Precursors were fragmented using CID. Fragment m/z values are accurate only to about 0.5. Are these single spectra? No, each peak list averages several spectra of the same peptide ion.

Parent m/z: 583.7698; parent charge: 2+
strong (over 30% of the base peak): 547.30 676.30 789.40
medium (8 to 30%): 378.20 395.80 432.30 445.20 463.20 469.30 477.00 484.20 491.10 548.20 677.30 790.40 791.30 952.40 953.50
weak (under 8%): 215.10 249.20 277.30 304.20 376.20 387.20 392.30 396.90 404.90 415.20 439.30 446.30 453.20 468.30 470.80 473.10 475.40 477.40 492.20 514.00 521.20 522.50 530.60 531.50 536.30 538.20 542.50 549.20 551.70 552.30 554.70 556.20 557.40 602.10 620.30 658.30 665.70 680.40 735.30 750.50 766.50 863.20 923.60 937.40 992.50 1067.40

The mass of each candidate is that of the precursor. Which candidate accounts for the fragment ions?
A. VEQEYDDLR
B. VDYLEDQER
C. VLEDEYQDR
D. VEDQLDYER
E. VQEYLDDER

Candidate B.

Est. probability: 0.99
Peak annotations: 215.10 [b2] | 304.20 [y2] | 378.20 [b3] | 415.20 [y3-NH3] | 432.30 [y3] | 477.00 [y7^2] | 547.30 [y4] | 548.20 [y4 M+1] | 620.30 [b5] | 658.30 [y5-H2O] | 676.30 [y5] | 677.30 [y5 M+1] | 735.30 [b6] | 789.40 [y6] | 952.40 [y7] | 953.50 [y7 M+1] | 992.50 [b8] | 1067.40 [y8]